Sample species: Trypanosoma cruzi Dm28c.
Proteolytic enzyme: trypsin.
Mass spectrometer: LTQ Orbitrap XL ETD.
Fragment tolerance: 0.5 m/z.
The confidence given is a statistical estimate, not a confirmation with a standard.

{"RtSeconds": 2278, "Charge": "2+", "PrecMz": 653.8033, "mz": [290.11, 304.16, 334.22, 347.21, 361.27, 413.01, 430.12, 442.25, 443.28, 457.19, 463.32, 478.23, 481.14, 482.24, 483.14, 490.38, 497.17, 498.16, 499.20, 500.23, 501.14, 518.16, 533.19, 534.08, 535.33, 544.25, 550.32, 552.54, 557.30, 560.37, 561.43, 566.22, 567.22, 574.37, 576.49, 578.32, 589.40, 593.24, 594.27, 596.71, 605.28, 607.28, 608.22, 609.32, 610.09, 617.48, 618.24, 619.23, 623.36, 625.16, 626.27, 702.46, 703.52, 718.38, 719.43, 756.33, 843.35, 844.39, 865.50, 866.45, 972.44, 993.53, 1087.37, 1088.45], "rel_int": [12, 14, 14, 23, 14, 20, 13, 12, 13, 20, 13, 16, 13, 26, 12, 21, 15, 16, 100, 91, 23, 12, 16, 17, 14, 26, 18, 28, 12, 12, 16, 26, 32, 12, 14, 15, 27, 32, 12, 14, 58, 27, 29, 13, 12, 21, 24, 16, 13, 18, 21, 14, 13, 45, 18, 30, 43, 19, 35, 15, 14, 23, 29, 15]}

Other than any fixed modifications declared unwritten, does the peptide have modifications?
No modification to report.

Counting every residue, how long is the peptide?
The peptide is 12 residues long.

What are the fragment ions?
y2 = 290.11; y3 = 361.27; y4 = 490.38; y5 = 605.28; y6 = 718.38; y7 = 865.50; y8 = 993.53; b5 = 442.25; b6 = 589.40; b7 = 702.46; y9^2 or a6 = 561.43; y6 13C = 719.43; y7 13C = 866.45

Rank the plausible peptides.
GGAQQFIDEADR
Posterior probability: 99%

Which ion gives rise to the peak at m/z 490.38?
The signal at m/z 490.38 is annotated y4: the last 4 residues (EADR), charge 1+.

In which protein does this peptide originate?
T-complex protein 1 subunit eta (TCDM_00106, V5C2S4), residues 374 to 385.

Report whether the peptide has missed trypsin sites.
No missed cleavages.

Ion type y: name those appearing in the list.
y2, y3, y4, y5, y6, y7 and y8.